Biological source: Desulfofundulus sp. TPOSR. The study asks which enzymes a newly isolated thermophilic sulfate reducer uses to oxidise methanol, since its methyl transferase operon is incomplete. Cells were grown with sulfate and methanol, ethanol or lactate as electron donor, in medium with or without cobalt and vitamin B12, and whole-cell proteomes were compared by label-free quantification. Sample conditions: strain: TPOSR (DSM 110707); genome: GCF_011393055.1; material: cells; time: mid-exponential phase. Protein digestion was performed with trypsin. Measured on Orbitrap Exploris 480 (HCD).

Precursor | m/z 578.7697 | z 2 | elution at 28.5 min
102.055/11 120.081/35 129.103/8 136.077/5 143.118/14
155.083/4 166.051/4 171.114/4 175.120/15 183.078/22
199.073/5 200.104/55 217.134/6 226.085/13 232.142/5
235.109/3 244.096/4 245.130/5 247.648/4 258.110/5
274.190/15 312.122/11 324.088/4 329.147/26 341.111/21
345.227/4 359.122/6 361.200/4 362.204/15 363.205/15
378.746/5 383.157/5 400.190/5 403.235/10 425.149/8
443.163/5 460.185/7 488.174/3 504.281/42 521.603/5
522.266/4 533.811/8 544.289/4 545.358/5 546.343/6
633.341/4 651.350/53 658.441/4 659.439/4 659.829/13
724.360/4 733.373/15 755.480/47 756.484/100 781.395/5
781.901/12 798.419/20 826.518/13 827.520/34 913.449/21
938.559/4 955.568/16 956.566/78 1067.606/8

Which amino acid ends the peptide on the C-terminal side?
That is arginine (R).

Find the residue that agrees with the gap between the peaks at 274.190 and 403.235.
The gap is 129.045, which matches glutamate (E), residue mass 129.043.

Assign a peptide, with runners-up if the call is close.
ENDFFTEVR (99%)

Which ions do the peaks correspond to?
175.120 y1
274.190 y2
403.235 y3
504.281 y4
651.350 y5
798.419 y6
913.449 y7
244.096 b2
359.122 b3
633.341 y5-18
781.395 y6-17
226.085 b2-18
341.111 b3-18
102.055 a1
120.081 imm(F)

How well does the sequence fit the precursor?
Calculation gives m/z 578.7671, hence an error of +4.5 ppm.